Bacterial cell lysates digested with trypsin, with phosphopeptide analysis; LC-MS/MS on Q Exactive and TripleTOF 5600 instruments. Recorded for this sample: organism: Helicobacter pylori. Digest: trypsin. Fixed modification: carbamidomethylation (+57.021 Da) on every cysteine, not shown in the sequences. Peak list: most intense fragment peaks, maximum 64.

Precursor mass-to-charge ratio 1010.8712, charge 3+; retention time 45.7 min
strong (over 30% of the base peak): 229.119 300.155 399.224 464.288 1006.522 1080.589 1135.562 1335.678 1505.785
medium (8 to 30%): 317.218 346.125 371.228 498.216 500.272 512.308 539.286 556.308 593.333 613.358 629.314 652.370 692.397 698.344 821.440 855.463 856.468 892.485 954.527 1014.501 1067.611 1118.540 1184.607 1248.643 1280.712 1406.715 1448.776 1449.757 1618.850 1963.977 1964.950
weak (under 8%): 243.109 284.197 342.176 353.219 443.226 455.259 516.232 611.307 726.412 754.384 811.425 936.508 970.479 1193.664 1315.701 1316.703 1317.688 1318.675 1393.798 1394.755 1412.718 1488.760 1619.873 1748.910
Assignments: 317.218 is y3; 464.288 is y4; 593.333 is y5; 692.397 is y6; 821.440 is y7; 892.485 is y8; 1006.522 is y9; 1135.562 is y10; 1248.643 is y11; 1335.678 is y12; 1448.776 is y13; 1505.785 is y14; 1963.977 is y18; 1316.703 is y25²⁺; 229.119 is b2; 300.155 is b3; 399.224 is b4; 512.308 is b5; 613.358 is b6; 855.463 is b9; 954.527 is b10; 1067.611 is b11; 1412.718 is b14; 1118.540 is y10-NH3; 1488.760 is y14-NH3; 1449.757 is y28-NH3²⁺; 652.370 is b7-H2O; 936.508 is b10-H2O; 371.228 is a4; 243.109 is int GGQ; 284.197 is int IAV; 342.176 is int GGQV; 346.125 is int SEE; 856.468 is b9 13C
Suggested sequence: DIAVLTGGQVISEELGLSLENAEVEFLGK
Estimated probability: 0.99
Modified residues: none
Monoisotopic mass: 3029.5809 Da
Intensity explained: 73%
Bonds covered: 21 of 28
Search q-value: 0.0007
Source protein: Chaperonin GroEL (groL, B2RGA9)
Protein positions: 290-318
Observed mass: 3029.592 Da
Order not shown by the fragments: D1-I2, G7-Q9, S12-E14, L27-K29